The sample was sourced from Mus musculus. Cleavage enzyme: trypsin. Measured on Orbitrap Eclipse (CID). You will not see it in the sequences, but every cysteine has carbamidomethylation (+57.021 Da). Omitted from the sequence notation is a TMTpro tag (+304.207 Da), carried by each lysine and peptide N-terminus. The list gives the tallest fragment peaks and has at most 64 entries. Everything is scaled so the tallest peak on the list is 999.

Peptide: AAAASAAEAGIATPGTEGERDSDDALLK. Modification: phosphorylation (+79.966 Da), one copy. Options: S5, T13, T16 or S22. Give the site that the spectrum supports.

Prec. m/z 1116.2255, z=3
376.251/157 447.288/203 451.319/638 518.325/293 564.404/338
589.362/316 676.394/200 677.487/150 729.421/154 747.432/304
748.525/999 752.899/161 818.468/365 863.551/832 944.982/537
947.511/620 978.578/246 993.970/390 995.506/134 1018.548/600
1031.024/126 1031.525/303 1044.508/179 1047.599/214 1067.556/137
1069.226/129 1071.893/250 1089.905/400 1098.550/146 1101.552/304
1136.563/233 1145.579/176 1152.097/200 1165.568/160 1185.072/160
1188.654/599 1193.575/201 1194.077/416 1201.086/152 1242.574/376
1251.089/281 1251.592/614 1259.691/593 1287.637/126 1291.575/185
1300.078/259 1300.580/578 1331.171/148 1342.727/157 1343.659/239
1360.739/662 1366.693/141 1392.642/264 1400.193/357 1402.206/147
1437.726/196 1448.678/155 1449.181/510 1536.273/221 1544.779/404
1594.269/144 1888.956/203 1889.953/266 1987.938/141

The site that agrees with b21^2 at 1101.552 and y7 at 1145.579 is S22 and not T16. Evidence: y15^2 at 993.970, b21^2 at 1101.552 and b13 at 1360.739. Fits S22. Does not fit T13. Ion evidence (b8 at 947.511, b9 at 1018.548 and b13 at 1360.739) fits S22, not S5. Modification site S22, peptide AAAASAAEAGIATPGTEGERDS(ph)DDALLK.

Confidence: 0.99
Interpreted peaks: [(748.525, "y4"), (863.551, "y5"), (1360.739, "b13"), (451.319, "y1"), (947.511, "b8"), (1251.592, "b24-H3PO4^2 M+1"), (1018.548, "b9"), (1188.654, "b11"), (1259.691, "b12"), (1300.580, "b24^2 M+1"), (944.982, "y15-H3PO4^2"), (1449.181, "b27^2 M+1"), (1194.077, "b23-H3PO4^2 M+1"), (993.970, "y15^2"), (1242.574, "b23^2"), (818.468, "b7"), (564.404, "y2"), (589.362, "b4"), (747.432, "b6"), (1101.552, "b21^2"), (1031.525, "y17-H3PO4^2 M+1"), (518.325, "b3"), (1251.089, "b24-H3PO4^2"), (1889.953, "y15-H3PO4 M+1"), (1300.078, "b24^2"), (978.578, "y6"), (1136.563, "y18^2"), (1047.599, "y7-H3PO4"), (447.288, "b2"), (1888.956, "y15-H3PO4"), (1193.575, "b23-H3PO4^2"), (676.394, "b5"), (1145.579, "y7"), (752.899, "y11-H3PO4^2"), (1342.727, "b13-H2O"), (376.251, "b1"), (1448.678, "b27^2"), (729.421, "b6-H2O"), (677.487, "y3"), (995.506, "y16-H3PO4^2"), (1031.024, "y17-H3PO4^2")]